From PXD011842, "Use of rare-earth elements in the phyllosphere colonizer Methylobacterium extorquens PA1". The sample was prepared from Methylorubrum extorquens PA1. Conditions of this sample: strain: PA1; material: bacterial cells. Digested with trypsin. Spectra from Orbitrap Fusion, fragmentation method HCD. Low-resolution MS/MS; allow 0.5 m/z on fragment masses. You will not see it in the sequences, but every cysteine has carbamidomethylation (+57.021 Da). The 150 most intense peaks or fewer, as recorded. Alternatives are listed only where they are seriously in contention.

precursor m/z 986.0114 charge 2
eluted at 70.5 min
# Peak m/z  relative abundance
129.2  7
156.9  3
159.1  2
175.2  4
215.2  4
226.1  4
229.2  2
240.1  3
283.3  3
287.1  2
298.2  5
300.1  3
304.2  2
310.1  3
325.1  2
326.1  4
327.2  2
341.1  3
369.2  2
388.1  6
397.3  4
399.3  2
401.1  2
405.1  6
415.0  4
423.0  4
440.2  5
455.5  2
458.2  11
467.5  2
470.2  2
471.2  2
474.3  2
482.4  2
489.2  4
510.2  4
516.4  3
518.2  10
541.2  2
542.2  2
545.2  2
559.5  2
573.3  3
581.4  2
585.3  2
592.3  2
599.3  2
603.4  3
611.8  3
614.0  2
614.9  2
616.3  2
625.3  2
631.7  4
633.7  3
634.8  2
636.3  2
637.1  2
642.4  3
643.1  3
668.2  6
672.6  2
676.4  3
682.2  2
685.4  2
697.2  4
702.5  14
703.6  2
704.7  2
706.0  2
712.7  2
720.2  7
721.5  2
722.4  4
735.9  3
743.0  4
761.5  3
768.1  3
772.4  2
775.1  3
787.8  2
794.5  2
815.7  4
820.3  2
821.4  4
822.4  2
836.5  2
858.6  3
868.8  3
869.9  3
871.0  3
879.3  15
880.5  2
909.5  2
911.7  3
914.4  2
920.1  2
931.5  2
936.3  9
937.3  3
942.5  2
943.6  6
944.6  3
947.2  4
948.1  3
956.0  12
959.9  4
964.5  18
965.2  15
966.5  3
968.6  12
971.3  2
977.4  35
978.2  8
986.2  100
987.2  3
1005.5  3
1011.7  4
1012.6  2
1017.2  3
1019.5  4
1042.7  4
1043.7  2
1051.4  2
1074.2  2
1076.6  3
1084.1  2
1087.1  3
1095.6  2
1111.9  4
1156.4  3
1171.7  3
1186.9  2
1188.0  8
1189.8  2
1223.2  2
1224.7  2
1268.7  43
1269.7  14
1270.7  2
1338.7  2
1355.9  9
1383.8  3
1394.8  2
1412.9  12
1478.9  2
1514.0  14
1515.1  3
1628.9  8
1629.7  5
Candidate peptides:
1. [+43.0058]-GNKDTGSPEVQIAILTER - moderate
Matched peaks:
ion	m/z
y11	1268.7
precursor-H2O++	977.4
y16++	879.3
y14	1514.0
y6	702.5
y13	1412.9
b4	458.2
y4	518.2
y17++	936.3
y12	1355.9
y15	1628.9
y3	405.1
y8	943.6
y3-NH3	388.1
b4-H2O	440.2
y15 isotope	1629.7
y9	1042.7
b2	215.2
y7	815.7
y1	175.2
b3-NH3	326.1
y14 isotope	1515.1
y8 isotope	944.6
y10	1171.7
y2	304.2
y13-H2O	1394.8
b3-H2O	325.1
b6-NH3	599.3
b6	616.3
b5-H2O	541.2
y9 isotope	1043.7
y6 isotope	703.6
a8	772.4